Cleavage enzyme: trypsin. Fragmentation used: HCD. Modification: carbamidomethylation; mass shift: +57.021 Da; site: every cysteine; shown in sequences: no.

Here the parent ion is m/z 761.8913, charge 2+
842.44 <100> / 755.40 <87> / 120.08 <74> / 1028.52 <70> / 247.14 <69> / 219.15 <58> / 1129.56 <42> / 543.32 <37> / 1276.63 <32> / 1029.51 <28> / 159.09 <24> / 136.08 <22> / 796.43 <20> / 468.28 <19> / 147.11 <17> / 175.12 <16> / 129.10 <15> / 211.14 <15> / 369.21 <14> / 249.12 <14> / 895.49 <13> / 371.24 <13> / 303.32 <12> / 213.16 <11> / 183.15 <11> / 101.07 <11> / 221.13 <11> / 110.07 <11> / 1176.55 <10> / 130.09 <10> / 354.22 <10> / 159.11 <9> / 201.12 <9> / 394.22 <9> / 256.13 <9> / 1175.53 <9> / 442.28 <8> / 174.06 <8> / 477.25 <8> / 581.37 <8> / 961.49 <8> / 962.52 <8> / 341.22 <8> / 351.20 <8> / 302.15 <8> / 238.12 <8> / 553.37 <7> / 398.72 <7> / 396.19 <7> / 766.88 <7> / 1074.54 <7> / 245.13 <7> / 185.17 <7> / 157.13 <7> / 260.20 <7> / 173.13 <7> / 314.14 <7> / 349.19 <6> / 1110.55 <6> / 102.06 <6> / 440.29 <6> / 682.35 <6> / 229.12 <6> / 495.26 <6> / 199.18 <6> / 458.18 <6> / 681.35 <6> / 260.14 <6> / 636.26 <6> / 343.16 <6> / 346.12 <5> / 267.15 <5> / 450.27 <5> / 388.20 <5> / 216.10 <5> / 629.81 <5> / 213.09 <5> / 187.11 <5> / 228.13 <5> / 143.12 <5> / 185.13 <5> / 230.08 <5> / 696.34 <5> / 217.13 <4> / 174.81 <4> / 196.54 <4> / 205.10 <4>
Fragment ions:
mz,ion
175.12,y1
371.24,y3
442.28,y4
543.32,y5
755.40,y7
842.44,y8
1028.52,y9
1129.56,y10
1276.63,y11
247.14,b2
394.22,b3
495.26,b4
354.22,y3-NH3
477.25,b4-H2O
219.15,a2
213.09,int. PD
221.13,int. FT-CO
249.12,int. FT
369.21,int. TAPV
396.19,int. FFT
120.08,imm. F
159.09,imm. W
Best candidate: VFFTWSPDTAPVR
Match probability: 0.99
Modifications: none | Molecular formula: C73H103N17O19 | Monoisotopic mass: 1521.7616 Da | Error: +4.2 ppm | Intensity explained: 57% | Bond coverage: 9 of 12 | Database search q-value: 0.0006 | Source protein: Cofilin (COF1, A0A1D8PMW6) | Species: Candida albicans | Precursor neutral mass: 1521.768 Da